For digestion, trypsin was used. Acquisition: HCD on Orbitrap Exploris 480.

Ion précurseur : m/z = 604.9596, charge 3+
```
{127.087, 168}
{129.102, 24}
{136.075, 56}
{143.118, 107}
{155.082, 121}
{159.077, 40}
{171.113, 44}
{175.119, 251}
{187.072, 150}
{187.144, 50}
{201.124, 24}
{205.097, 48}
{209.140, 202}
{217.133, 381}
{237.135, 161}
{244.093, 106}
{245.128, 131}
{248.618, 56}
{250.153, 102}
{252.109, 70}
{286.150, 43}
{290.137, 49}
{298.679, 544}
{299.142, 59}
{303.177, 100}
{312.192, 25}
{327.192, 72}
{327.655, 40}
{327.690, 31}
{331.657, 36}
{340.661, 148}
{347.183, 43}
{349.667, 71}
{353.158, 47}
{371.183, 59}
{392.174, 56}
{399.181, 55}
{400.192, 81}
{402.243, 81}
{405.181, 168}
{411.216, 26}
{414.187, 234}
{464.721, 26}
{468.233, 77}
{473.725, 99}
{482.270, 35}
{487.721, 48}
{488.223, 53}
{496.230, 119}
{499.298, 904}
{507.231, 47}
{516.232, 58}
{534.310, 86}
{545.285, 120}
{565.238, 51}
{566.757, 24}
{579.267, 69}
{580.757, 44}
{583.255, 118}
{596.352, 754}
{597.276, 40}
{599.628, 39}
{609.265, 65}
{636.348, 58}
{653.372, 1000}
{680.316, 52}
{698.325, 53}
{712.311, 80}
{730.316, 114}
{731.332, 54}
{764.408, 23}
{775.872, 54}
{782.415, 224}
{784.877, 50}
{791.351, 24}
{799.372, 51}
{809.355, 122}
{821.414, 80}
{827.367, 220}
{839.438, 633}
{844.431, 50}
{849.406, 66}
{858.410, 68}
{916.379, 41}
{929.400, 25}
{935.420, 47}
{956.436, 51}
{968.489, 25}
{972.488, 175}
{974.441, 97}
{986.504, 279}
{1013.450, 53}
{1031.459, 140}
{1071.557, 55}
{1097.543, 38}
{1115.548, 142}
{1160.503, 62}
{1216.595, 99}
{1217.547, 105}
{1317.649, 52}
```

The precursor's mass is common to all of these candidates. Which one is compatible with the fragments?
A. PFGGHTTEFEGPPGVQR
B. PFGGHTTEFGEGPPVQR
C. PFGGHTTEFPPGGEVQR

It is B, PFGGHTTEFGEGPPVQR. b and y ions that find a matching peak: 25 for A, 33 for B and 21 for C.

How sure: near certain
Labelled peaks:
internal-GP-CO	127.087
internal-GP	155.082
internal-GE-CO	159.077
y1	175.119
internal-GE	187.072
internal-FG	205.097
a2	217.133
internal-GEG	244.093
b2	245.128
b5 2+	248.618
y4 2+	250.153
internal-GGH	252.109
y2-NH3	286.150
b6-H2O 2+	290.137
y5 2+	298.679
b6 2+	299.142
y2	303.177
y6 2+	327.192
b7-H2O 2+	340.661
b7 2+	349.667
internal-GGHT	353.158
y3	402.243
b8-H2O 2+	405.181
y8-H2O 2+	411.216
b8 2+	414.187
a5	468.233
y4-NH3	482.270
b9 2+	487.721
b9 2+ iso1	488.223
b5	496.230
y4	499.298
b10-H2O 2+	507.231
b10 2+	516.232
b6-H2O	579.267
b11 2+	580.757
y5	596.352
b6	597.276
b12 2+	609.265
y6-NH3	636.348
y6	653.372
b7-H2O	680.316
b7	698.325
y7-H2O	764.408
y15-H2O 2+	775.872
y7	782.415
y15 2+	784.877
a8	799.372
b8-H2O	809.355
b8	827.367
y8	839.438
y16-H2O 2+	849.406
y16 2+	858.410
y9-H2O	968.489
b9	974.441
y9	986.504
b10-H2O	1013.450
b10	1031.459
y10-H2O	1097.543
y10	1115.548
b11	1160.503
y11	1216.595
y12	1317.649